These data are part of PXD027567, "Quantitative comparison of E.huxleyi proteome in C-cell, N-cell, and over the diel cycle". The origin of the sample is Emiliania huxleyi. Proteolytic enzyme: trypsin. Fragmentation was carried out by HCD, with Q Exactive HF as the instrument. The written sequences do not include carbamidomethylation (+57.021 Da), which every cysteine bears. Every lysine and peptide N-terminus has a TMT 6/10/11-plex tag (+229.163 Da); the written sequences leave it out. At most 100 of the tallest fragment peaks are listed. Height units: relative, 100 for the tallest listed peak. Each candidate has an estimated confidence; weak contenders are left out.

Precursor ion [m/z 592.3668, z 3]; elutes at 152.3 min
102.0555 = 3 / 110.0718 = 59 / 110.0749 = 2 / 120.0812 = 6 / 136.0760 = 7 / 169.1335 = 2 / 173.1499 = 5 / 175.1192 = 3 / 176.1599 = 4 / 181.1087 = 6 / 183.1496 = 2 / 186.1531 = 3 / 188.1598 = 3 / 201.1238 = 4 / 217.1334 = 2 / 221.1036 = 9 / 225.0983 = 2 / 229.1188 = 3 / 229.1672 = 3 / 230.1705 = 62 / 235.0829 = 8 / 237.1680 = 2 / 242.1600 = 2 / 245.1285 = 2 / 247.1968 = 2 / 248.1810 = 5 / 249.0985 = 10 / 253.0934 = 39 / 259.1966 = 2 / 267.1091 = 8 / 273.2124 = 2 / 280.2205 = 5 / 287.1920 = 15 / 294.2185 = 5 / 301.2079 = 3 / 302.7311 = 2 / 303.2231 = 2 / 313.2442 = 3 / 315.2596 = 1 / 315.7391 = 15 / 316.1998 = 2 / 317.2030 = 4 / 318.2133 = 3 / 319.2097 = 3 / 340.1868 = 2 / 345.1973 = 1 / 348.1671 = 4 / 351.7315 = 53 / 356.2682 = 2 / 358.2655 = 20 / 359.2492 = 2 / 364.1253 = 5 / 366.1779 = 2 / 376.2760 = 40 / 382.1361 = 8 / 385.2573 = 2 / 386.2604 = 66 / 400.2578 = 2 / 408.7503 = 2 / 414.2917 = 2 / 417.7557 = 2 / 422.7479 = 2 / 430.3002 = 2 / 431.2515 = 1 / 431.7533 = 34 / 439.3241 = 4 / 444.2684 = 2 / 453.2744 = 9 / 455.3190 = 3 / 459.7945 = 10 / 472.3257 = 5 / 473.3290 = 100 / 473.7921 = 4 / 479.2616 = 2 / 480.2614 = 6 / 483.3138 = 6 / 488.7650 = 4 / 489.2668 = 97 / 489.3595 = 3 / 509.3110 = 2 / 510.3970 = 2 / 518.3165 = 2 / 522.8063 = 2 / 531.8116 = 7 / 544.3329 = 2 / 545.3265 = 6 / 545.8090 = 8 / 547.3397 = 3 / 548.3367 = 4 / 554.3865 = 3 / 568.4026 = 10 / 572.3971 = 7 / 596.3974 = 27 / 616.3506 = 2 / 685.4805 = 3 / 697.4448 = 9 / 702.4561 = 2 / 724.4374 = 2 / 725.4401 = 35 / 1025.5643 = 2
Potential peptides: {"GVPLEHDILVPK": "99%"}
Mods: only the fixed ones
Calculated monoisotopic mass: 1774.0759 Da
Mass error: +1.5 ppm
Bond coverage: 11 of 11
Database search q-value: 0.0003
Stretches of unproven order: none
Assignments: 102.0555 -> imm. E; 110.0718 -> imm. H; 201.1238 -> DI-CO internal; 225.0983 -> HD-CO internal; 229.1188 -> DI internal; 230.1705 -> intact tag; 237.1680 -> y_2^2; 249.0985 -> EH-H2O internal; 253.0934 -> HD internal; 259.1966 -> a_1; 267.1091 -> EH internal; 287.1920 -> b_1; 340.1868 -> PLE internal; 358.2655 -> a_2; 359.2492 -> y_1-NH3; 364.1253 -> EHD-H2O internal; 366.1779 -> HDI internal; 376.2760 -> y_1; 382.1361 -> EHD internal; 386.2604 -> b_2; 422.7479 -> b_6-H2O^2; 431.7533 -> b_6^2; 455.3190 -> a_3; 473.3290 -> y_2; 479.2616 -> HDIL internal; 480.2614 -> b_7-H2O^2; 483.3138 -> b_3; 489.2668 -> b_7^2; 545.8090 -> b_8^2; 554.3865 -> y_3-H2O; 568.4026 -> a_4; 572.3971 -> y_3; 596.3974 -> b_4; 685.4805 -> y_4; 697.4448 -> a_5; 725.4401 -> b_5